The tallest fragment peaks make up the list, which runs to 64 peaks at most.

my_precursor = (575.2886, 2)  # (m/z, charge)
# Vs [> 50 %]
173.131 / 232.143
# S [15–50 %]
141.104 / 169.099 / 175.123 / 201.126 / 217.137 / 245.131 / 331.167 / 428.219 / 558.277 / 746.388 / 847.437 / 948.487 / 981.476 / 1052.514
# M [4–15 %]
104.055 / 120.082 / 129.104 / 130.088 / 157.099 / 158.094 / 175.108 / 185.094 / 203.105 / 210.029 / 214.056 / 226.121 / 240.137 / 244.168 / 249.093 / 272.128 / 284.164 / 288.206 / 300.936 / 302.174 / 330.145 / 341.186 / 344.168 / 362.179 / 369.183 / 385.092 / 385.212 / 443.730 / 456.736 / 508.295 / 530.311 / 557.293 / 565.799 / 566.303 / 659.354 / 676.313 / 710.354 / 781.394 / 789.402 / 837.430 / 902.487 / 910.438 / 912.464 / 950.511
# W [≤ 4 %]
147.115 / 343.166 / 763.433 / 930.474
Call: PAAEASDGLYR
Probability: 99%
Elemental formula: C49H76N14O18 | Calculated mass: 1148.5462 Da | Matched intensity: 19% | Backbone bonds with an ion: 7 of 10 | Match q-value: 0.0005 | Precursor neutral mass: 1148.563 Da
Fragment annotation: 141.104 is a2 | 158.094 is y1-NH3 | 169.099 is b2 | 175.123 is y1 | 240.137 is b3 | 341.186 is a4 | 369.183 is b4 | 508.295 is y4 | 710.354 is y6 | 781.394 is y7 | 910.438 is y8 | 981.476 is y9 | 1052.514 is y10

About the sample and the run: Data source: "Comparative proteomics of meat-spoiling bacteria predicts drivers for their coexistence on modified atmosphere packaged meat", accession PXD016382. Conditions of this sample: material: bacterial cells; medium: meat simulation medium; time: exponential growth phase. The proteins had been digested by trypsin. Data were collected with HCD fragmentation on Q Exactive HF-X.